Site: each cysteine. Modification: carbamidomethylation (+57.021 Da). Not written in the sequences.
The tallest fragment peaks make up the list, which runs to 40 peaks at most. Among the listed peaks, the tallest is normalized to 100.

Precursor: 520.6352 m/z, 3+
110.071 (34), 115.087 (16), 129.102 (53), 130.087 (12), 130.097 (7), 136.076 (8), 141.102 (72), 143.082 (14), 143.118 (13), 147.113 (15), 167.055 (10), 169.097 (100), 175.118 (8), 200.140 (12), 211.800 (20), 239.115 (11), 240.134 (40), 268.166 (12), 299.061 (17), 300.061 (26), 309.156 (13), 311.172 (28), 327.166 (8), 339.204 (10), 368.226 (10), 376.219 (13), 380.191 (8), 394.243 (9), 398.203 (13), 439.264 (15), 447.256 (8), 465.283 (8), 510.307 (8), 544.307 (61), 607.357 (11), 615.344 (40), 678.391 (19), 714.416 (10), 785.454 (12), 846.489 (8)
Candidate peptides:
1) (+26)-AAAKPAAAPAVAPASAAK - fairly high
Modifications: an acetaldehyde adduct on the N-terminus | Precursor error: +0.4 ppm | Matched intensity: 75% | Backbone bonds with an ion: 13 of 17 | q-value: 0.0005 | Protein match: Histone (H16_A3178, Q0K6W8) | Protein's organism: Cupriavidus necator | Precursor neutral mass: 1558.884 Da
Marked peaks:
AA-CO internal	115.087
y1-H2O	129.102
y1-NH3	130.087
a2	141.102
AA internal	143.082
y1	147.113
b2	169.097
y2-H2O	200.140
b3	240.134
PAV internal	268.166
PAAA internal	311.172
APAS internal	327.166
APAV internal	339.204
b4	368.226
y4	376.219
PASAA internal	398.203
y5	447.256
b5	465.283
y6	544.307
b7	607.357
y7	615.344
b8	678.391
y8	714.416
y9	785.454
b10	846.489

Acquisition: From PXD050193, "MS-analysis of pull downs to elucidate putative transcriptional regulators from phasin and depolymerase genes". The sample analysed here came from Cupriavidus necator H16. The proteins underwent trypsin digestion. The mass spectrometer used for acquisition was Q Exactive HF. Note that fragments of known charge are reported as if singly charged.